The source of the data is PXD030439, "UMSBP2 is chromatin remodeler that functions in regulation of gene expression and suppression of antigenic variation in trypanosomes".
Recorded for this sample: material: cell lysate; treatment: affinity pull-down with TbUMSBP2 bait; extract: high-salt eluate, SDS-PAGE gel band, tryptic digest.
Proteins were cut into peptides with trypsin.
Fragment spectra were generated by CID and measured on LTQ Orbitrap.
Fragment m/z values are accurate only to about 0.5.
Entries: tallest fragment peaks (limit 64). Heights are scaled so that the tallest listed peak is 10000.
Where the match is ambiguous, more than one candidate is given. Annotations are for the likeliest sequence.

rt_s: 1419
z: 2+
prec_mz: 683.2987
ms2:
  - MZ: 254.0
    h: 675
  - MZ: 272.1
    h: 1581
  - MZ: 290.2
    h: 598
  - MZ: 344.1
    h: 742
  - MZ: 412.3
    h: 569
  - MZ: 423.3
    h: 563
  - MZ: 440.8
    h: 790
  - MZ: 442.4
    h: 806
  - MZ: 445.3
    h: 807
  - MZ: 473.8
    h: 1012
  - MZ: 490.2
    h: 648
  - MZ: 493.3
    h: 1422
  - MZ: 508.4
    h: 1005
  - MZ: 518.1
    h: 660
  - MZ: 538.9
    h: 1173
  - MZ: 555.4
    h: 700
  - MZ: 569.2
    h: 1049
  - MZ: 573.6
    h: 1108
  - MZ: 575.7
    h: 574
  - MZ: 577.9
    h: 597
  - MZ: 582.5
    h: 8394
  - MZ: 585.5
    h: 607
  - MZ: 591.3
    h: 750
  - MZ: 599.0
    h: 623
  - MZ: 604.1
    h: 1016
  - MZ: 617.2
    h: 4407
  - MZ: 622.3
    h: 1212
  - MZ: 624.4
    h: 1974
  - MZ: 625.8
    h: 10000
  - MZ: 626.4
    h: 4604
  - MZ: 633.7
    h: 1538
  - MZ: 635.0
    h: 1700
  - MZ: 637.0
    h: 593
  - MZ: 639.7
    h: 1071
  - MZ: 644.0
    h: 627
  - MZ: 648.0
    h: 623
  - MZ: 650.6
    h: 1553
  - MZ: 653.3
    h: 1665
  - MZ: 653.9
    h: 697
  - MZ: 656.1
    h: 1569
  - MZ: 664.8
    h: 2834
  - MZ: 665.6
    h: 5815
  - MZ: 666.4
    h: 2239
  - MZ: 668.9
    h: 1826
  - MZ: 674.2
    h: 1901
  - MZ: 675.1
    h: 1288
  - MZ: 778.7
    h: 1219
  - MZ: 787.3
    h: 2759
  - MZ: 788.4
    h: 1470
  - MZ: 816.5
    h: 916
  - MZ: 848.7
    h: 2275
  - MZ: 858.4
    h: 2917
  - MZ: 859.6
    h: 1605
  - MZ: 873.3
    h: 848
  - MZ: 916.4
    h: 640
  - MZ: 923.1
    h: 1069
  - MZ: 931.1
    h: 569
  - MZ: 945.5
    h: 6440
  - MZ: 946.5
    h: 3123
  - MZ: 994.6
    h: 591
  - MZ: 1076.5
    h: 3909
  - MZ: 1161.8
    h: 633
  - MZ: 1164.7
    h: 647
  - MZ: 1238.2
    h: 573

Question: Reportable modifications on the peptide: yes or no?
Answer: No modifications to list.

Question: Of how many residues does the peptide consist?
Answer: The peptide is 12 residues long.

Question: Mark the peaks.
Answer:
- b3-H2O+, 272.1
- b3+, 290.2
- b5-H2O+, 490.2
- y4+, 493.3
- y9++, 538.9
- y10++, 582.5
- y5+, 624.4
- y11++, 625.8
- precursor-H2O++, 674.2
- y6+, 787.3
- y6+ iso1, 788.4
- y7+, 858.4
- y7+ iso1, 859.6
- b8+, 873.3
- y8+, 945.5
- y8+ iso1, 946.5
- y9+, 1076.5

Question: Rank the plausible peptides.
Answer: DSSMSAYMMSKK, probability 0.99

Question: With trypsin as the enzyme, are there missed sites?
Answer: The peptide has 1, after K11.